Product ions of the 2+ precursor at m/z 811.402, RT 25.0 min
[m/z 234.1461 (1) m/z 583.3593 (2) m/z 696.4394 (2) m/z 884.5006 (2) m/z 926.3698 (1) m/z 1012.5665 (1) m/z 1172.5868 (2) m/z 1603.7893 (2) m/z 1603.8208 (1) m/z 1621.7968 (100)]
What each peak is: 234.1461 y2 +SK, 926.3698 y9, 583.3593 b5, 696.4394 b6 +I, 884.5006 b8 +GM, 1012.5665 b10 +GA, 1172.5868 b11 +C[Carbamidomethyl], 1621.7968 p
Putative peptide: LRDVVIGMGAC[Carbamidomethyl]TDSK 0.90
Calculated monoisotopic mass: 1620.7964 Da
Share of listed intensity explained: 97%
Cleavages seen: 6 of 14
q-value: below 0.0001
Protein match: Purine nucleoside phosphorylase DeoD-type (deoD, P0ABP9)
Organism: Escherichia coli

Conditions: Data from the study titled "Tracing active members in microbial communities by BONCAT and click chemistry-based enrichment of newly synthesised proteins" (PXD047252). Species listed for the study: Saccharomyces cerevisiae and Escherichia coli str. K-12 substr. W3110. The study develops a workflow to enrich newly synthesised proteins labelled by BONCAT (azidohomoalanine) using click chemistry and streptavidin affinity capture for metaproteomics. It was tested on a mixture of AHA-labelled E. coli shifted from glucose to lactose and unlabelled yeast. It was then applied to a laboratory biogas reactor community shifted from glucose to ethanol. Conditions of this sample: extract: newly synthesised protein eluate (amino acid-blocked streptavidin beads). The protease used was trypsin. Source instrument: Bruker Daltonics timsTOF series.